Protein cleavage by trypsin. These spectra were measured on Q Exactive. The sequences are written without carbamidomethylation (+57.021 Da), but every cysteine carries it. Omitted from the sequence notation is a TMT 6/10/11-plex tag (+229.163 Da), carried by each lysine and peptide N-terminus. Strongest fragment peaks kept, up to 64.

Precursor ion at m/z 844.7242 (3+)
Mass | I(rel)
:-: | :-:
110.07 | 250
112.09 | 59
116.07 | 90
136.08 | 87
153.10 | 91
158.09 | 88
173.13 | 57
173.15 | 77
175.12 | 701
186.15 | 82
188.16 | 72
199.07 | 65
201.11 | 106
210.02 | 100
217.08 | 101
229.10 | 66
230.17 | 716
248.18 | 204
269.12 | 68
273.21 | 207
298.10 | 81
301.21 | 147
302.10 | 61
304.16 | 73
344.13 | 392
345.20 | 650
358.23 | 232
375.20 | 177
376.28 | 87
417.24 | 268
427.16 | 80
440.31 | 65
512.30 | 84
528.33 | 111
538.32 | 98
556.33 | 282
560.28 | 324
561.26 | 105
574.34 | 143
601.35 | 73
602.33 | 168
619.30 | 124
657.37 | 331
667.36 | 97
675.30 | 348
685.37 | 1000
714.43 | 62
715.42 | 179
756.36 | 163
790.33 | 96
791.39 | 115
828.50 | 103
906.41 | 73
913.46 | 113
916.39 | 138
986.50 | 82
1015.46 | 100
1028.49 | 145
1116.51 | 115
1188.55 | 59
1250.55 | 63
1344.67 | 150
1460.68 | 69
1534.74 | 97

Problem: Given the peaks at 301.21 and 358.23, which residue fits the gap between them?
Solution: A difference of 57.02 is observed; it matches glycine (G), residue mass 57.02.

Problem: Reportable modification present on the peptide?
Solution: None to report.

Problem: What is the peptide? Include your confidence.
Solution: AGPTEPMDTSEATVCHSDLER 0.99

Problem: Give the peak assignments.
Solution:
* 110.07 = immonium H
* 112.09 = immonium R-NH3
* 158.09 = y1-NH3
* 175.12 = y1
* 199.07 = int(DT-H2O)
* 201.11 = int(PM-CO)
* 217.08 = int(DT)
* 229.10 = int(PM)
* 230.17 = tag ion
* 273.21 = a1
* 298.10 = int(CH)
* 301.21 = b1
* 304.16 = y2
* 344.13 = int(PMD)
* 358.23 = b2
* 417.24 = y3
* 528.33 = a4
* 538.32 = b4-H2O
* 556.33 = b4
* 619.30 = y5
* 657.37 = a5
* 667.36 = b5-H2O
* 685.37 = b5
* 756.36 = y6
* 913.46 = b7
* 916.39 = y7
* 1015.46 = y8
* 1028.49 = b8
* 1116.51 = y9